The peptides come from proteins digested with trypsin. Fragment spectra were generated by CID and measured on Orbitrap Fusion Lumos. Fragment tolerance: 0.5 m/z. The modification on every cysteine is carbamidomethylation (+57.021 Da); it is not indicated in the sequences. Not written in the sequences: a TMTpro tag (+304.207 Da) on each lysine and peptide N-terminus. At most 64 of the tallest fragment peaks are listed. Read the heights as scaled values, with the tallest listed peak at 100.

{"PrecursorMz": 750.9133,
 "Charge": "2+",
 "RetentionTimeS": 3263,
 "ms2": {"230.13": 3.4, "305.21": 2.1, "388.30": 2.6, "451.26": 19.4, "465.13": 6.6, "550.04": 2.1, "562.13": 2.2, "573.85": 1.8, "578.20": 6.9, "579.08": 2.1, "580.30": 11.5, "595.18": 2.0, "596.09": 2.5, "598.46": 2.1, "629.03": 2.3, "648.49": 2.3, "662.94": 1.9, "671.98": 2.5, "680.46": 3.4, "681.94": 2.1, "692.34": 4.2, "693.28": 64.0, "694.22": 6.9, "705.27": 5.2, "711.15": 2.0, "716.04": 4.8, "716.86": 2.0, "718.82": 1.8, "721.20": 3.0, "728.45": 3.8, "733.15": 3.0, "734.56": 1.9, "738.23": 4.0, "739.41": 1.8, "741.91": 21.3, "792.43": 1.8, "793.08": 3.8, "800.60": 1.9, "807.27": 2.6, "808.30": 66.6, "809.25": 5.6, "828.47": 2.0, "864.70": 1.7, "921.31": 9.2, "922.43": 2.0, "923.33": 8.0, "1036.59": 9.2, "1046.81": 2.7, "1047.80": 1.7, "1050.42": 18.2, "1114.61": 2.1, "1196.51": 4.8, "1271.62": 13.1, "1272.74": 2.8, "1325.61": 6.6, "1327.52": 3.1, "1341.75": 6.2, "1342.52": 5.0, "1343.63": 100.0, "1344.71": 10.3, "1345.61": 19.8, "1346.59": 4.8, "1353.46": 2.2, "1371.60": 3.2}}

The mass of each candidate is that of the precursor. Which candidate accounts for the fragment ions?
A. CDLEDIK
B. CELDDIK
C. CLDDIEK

(C)
Looking at matched b and y ions, we get 8 for A, 4 for B and 10 for C.

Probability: 95%
Peaks accounted for: y1 +K at 451.26, y2 +E at 580.30, y5 +DDI at 923.33, y6 +L at 1036.59, b1 +C at 465.13, b2 +L at 578.20, b5 +DDI at 921.31, b6 +E at 1050.42, b3 or y3 at 693.28, y4 or b4 at 808.30, parent-H2O++ at 741.91, b2 M+1 at 579.08, b5 M+1 at 922.43